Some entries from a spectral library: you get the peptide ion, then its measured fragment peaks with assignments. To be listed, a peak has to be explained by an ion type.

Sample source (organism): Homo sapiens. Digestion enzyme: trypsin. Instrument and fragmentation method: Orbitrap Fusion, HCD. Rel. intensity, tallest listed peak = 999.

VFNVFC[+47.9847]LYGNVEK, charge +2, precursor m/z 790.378
    120.080 -> I=184 <imm F>
    136.075 -> I=49 <imm Y>
    147.112 -> I=78 <y1>
    186.123 -> I=90 <NV-CO internal>
    214.118 -> I=54 <NV internal>
    219.149 -> I=221 <a2>
    247.143 -> I=185 <b2>
    258.144 -> I=79 <y2-H2O>
    262.118 -> I=72 <FN internal>
    276.155 -> I=115 <y2>
    333.191 -> I=32 <a3>
    335.134 -> I=35 <YGN internal>
    361.186 -> I=480 <b3>
    375.223 -> I=144 <y3>
    432.260 -> I=108 <a4>
    460.254 -> I=137 <b4>
    489.265 -> I=152 <y4>
    508.254 -> I=32 <FNVF internal>
    529.263 -> I=31 <y5-NH3>
    546.287 -> I=734 <y5>
    590.297 -> I=31 <b5-NH3>
    607.322 -> I=113 <b5>
    691.339 -> I=36 <y6-H2O>
    692.326 -> I=61 <y6-NH3>
    709.349 -> I=999 <y6>
    758.317 -> I=52 <b6>
    822.433 -> I=308 <y7>
    871.396 -> I=37 <b7>
    973.425 -> I=163 <y8>
    1103.468 -> I=28 <y9-NH3>
    1120.495 -> I=129 <y9>
    1333.600 -> I=42 <y11>
Estimated confidence: fairly confident, 90%